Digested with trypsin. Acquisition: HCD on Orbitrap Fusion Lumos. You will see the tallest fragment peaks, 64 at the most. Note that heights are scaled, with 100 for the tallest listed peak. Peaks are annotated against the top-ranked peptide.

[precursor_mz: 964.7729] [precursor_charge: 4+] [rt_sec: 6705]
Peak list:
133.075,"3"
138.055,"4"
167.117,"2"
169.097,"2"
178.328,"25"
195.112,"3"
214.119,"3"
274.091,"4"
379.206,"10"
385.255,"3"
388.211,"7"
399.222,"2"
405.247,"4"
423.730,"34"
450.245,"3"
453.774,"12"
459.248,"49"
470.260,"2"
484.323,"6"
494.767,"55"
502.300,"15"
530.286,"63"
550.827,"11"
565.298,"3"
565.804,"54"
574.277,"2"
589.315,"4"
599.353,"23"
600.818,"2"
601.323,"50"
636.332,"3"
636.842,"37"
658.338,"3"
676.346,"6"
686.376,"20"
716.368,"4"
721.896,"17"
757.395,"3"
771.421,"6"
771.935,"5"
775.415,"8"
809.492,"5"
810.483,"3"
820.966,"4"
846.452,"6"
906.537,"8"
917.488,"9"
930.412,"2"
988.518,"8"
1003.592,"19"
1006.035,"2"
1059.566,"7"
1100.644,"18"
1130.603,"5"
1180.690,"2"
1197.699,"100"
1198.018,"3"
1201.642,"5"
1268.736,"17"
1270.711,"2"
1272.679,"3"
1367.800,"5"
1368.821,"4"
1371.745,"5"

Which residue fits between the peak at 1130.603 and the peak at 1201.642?
With a residue mass of 71.037, alanine (A) matches the gap of 71.039.

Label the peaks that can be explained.
y3 +PIR (385.26), y4 +V (484.32), y7 +PVE (809.49), y7++ (405.25), y8 +P (906.54), y8++ (453.77), y9 +P (1003.59), y9++ (502.30), y10 +P (1100.64), y10++ (550.83), y11 +P (1197.70), y11++ (599.35), y12 +A (1268.74), y13 +V (1367.80), b5 (589.32), b6 +S (676.35), b7 +V (775.42), b8 +A (846.45), b9 +A (917.49), b10 +A (988.52), b11 +A (1059.57), b12 +A (1130.60), b13 +A (1201.64), b14 +A (1272.68), b15 +V (1371.75), b6-H2O (658.34), internal AAA (214.12), internal AVVE (399.22)

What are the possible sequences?
[TMT6plex]-GSSGASVAAAAAAAVAVVESMVTATEVAPPPPPVEVPIR
Certainty: 0.99
Other possibilities: none found

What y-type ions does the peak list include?
y3, y4, y7, y8, y9, y10, y11, y12 and y13.

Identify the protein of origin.
Chromodomain-helicase-DNA-binding protein 4 (CHD4, Q14839), residues 220 to 258.

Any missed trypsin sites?
Count: 0.